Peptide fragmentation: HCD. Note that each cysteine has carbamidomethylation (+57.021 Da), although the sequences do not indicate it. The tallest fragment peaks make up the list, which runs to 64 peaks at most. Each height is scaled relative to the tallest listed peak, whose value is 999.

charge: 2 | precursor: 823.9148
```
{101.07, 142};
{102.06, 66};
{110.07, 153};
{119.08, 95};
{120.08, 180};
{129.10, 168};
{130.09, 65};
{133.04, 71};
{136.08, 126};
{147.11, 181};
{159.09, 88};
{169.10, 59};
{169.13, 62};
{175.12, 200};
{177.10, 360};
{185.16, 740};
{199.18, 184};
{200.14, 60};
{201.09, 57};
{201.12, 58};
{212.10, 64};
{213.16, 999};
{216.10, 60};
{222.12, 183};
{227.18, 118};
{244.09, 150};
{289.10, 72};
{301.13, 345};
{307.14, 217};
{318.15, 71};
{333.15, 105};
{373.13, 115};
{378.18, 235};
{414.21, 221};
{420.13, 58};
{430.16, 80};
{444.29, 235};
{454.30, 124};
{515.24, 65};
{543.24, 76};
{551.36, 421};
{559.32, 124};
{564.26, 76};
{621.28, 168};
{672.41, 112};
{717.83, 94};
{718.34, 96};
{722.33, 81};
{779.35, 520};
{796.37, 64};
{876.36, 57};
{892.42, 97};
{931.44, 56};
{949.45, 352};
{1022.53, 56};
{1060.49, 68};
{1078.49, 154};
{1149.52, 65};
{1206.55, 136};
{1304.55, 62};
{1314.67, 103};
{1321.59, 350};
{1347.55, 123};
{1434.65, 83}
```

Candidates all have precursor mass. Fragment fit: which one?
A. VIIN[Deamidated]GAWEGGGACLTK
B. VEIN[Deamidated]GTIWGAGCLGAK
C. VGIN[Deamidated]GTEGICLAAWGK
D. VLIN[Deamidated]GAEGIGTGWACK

Answer: D

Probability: 0.99
Fragment ions: 102.06: imm. E | 129.10: y1-H2O | 130.09: y1-NH3 | 133.04: imm. C(cam) | 147.11: y1 | 159.09: imm. W | 185.16: a2 | 199.18: int. LI-CO | 201.09: int. AE | 213.16: b2 | 216.10: int. GTG | 227.18: int. LI | 244.09: int. N[Deamidated]GA | 307.14: y2 | 373.13: int. N[Deamidated]GAE | 378.18: y3 | 564.26: y4 | 621.28: y5 | 717.83: y14++ | 722.33: y6 | 779.35: y7 | 892.42: y8 | 931.44: y9-H2O | 949.45: y9 | 1060.49: y10-H2O | 1078.49: y10 | 1206.55: y12 | 1304.55: y13-NH3 | 1321.59: y13